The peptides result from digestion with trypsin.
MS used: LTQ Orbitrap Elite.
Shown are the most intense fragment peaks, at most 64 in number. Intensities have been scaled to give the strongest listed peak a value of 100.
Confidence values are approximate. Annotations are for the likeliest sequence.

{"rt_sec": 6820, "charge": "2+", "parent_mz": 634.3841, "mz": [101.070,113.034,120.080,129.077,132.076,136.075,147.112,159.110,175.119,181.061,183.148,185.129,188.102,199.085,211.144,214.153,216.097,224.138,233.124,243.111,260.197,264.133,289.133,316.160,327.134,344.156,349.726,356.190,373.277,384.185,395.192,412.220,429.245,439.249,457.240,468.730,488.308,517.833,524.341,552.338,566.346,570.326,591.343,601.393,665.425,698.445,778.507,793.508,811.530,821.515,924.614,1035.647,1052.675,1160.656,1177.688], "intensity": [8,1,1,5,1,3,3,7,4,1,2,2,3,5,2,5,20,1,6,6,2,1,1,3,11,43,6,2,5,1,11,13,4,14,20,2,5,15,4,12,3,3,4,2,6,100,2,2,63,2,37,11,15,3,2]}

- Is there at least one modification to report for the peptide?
  No reportable modification.

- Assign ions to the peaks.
    698.45 y6
  811.53 y7
  344.16 b3
  924.61 y8
  457.24 b4
  216.10 b2
  1052.68 y9
  517.83 y9-H2O 2+
  552.34 int(PLDLL)
  327.13 b3-NH3
  1035.65 y9-NH3
  101.07 Imm-Q
  243.11 int(NQ)
  349.73 y6 2+
  373.28 y3
  488.31 y4
  429.25 a4
  188.10 a2
  570.33 b5
  147.11 y1
  316.16 a3
  356.19 int(NQI)
  183.15 int(IP-CO)
  601.39 y5
  260.20 y2
  211.14 int(IP)

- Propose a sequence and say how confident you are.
  TNQIIPLDLLK
Confidence in the match: 99%